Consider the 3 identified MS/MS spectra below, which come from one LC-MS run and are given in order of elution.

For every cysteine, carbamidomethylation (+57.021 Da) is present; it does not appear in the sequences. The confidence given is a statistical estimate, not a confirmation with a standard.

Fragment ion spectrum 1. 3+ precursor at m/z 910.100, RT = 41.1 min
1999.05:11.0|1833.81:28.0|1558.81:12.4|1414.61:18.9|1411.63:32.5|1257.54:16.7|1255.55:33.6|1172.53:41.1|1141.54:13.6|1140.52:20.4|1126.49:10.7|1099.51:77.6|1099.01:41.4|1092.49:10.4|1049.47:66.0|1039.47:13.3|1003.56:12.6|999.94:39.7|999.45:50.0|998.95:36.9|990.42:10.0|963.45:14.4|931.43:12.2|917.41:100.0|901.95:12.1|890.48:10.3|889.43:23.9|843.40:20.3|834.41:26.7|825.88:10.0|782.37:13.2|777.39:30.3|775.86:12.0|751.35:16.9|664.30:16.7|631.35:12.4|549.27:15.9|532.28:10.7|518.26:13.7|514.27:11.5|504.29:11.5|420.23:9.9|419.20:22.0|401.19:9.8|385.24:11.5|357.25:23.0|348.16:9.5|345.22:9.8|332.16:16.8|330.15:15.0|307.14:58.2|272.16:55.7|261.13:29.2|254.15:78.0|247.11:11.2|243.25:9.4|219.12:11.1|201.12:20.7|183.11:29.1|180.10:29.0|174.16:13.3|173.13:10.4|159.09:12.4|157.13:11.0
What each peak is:
157.13,a2
307.14,y2
348.16,ALM(+31.99) internal
419.20,AALM(+31.99) internal
420.23,y3
514.27,b5-H2O
532.28,b5
549.27,y4
631.35,b6
664.30,y5
777.39,y6
834.41,y7
917.41,y16++
963.45,y8
998.95,y17++
999.45,y17++ isotope
1049.47,y18++
1092.49,y9
1099.01,y19++
1099.51,y19++ isotope
1255.55,y10
1411.63,y12
1833.81,y16
Top hit: LAALM(+31.99)VTYPSTHGVYEEGIDEICK (0.85)
Theoretical neutral mass: 2727.2772 Da
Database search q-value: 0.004
Order not shown by the fragments: L1-M5, P9-H12, G13-V14, C23-K24

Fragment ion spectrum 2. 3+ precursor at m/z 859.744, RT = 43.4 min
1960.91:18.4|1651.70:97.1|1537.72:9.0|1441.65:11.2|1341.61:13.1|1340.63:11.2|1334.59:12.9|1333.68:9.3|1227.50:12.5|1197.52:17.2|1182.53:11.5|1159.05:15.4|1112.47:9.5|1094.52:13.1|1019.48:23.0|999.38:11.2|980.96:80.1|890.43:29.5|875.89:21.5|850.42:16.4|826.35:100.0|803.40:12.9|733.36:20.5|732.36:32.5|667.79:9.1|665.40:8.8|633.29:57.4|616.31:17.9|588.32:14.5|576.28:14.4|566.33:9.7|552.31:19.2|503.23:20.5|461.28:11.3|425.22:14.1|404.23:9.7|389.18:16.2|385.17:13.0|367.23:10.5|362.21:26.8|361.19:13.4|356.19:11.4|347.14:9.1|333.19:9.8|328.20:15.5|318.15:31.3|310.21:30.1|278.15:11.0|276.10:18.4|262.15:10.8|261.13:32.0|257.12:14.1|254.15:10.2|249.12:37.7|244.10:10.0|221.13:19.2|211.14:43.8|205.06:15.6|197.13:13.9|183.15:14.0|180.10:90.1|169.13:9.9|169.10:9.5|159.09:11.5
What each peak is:
197.13,b2-CH4SO
254.15,b3-CH4SO
257.12,GAAG internal
261.13,b2
276.10,M(+15.99)GA internal
278.15,y2
310.21,VPL internal
318.15,b3
347.14,M(+15.99)GAA internal
361.19,a4
367.23,GVPL internal
389.18,b4
425.22,y3
552.31,b7-CH4SO
588.32,a7
616.31,b7
667.79,y11++
826.35,y14++
875.89,y15++
980.96,y17++
1094.52,y20++
1197.52,y10
1651.70,y14
1960.91,y17
Top hit: IM(+15.99)GAAGVPLVPGYHGDEQDIDFMK with an M+1 precursor (0.90)
Theoretical neutral mass: 2575.2087 Da
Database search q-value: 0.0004
Order not shown by the fragments: I1-M2, A5-V7, P8-L9, P11-Y13, G15-D21, M23-K24

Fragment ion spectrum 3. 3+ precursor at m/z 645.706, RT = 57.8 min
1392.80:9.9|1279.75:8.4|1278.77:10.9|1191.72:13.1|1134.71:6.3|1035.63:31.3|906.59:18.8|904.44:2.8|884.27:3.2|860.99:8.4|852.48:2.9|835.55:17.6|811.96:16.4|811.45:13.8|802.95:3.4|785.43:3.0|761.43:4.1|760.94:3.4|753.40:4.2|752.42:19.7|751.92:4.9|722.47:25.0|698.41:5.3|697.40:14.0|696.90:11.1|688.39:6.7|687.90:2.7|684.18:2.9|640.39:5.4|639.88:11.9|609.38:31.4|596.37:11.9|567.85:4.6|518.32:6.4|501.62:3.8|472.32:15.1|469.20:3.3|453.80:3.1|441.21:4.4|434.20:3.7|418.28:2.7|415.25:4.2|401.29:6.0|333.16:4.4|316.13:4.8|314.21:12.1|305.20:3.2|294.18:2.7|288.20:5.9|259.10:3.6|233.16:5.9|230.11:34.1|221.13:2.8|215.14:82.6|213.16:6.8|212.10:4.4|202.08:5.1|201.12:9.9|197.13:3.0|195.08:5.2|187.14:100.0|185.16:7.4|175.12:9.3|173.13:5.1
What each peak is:
175.12,y1
288.20,y2
401.29,y3
418.28,y7++
596.37,y10++
687.90,y12-H2O++
688.39,y12-NH3++
696.90,y12++
697.40,y12++ isotope
722.47,y6
835.55,y7
852.48,y15-H2O++
1191.72,y10
1392.80,y12
Top hit: LPESLSNLENLHALLLR with an M+3 precursor (0.90)
Theoretical neutral mass: 1931.0840 Da
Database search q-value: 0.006
Protein match: Disease resistance protein RPS2-like (LOC104229050, A0A1U7X0D1)
Order not shown by the fragments: L1-L5, S6-N7, L8-N10, H12-L14

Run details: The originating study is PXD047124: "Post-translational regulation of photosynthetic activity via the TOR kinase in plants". The sample is from Nicotiana benthamiana. Recorded for this sample: material: leaf; treatment: biotin labelling; time: 30 min; extract: streptavidin enrichment of biotinylated proteins. Digestion was done with trypsin. MS instrument: Q Exactive | fragmentation: HCD.